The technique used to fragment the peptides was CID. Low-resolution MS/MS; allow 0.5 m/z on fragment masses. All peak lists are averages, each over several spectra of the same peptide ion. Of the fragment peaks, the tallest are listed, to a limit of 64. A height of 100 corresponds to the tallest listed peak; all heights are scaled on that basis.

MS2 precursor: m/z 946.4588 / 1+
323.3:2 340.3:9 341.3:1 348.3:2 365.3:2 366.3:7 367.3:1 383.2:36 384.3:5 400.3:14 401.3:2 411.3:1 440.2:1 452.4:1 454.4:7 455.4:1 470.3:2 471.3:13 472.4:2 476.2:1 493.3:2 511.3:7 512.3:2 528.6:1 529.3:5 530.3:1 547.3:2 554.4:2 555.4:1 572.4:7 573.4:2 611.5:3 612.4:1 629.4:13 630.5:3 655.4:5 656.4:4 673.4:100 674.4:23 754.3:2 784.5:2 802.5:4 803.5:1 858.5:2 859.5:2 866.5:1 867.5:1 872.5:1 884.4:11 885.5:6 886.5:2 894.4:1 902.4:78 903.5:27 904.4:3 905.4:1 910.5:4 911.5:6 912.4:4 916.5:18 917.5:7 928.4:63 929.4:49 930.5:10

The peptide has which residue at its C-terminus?
Arginine, R.

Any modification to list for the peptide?
None.

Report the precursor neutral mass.
Multiplying (m/z − 1.00728) by 1 gives a neutral mass of 945.452 Da.

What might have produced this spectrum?
SGETTAPQR
Estimated probability: 0.99

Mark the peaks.
y3-NH3+ = 383.2, y3-NH3+ iso1 = 384.3, y3+ = 400.3, y3+ iso1 = 401.3, y4+ = 471.3, y4+ iso1 = 472.4, b6-H2O+ = 529.3, b6-H2O+ iso1 = 530.3, y6+ = 673.4, y6+ iso1 = 674.4, precursor-H2O+ = 928.4